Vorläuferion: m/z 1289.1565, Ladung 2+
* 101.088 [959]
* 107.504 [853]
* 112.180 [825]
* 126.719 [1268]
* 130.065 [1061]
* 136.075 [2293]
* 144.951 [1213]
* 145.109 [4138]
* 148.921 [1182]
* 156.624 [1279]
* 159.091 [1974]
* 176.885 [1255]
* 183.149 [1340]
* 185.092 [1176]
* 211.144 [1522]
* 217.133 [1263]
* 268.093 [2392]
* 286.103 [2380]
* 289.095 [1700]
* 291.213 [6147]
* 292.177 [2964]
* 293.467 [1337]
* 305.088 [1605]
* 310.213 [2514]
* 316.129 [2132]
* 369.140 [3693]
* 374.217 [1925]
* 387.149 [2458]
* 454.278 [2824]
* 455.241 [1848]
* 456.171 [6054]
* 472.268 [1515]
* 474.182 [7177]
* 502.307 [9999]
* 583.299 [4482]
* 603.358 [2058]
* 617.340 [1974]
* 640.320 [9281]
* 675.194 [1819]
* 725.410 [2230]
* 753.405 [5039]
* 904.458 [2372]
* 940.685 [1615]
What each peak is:
  640.320 b4
  291.213 y1
  753.405 b5
  583.299 b3
  145.109 intact tag
  292.177 b1
  454.278 y2
  904.458 y6
  136.075 Y immonium
  725.410 a5
  617.340 y3
  455.241 b2
Best hit: [+144.1021]-FYQGIFVSPFLTETGEYYK[+144.1021]
P(correct): 99%
Alternative assignments: n/a
Calculated mass: 2576.3083 Da; Mass error: -3.8 ppm; Intensity explained: 40%; Backbone bonds with an ion: 9 of 18; Observed mass: 2576.298 Da; Residues the ladder does not order: F6-E13, T14-E16

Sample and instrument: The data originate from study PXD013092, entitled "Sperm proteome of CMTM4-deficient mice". Sample organism: Mus musculus. Recorded for this sample: material: sperm; itraq mix: Cmtm4 knockout and wild type. Cleavage enzyme: trypsin. Recorded on Q Exactive.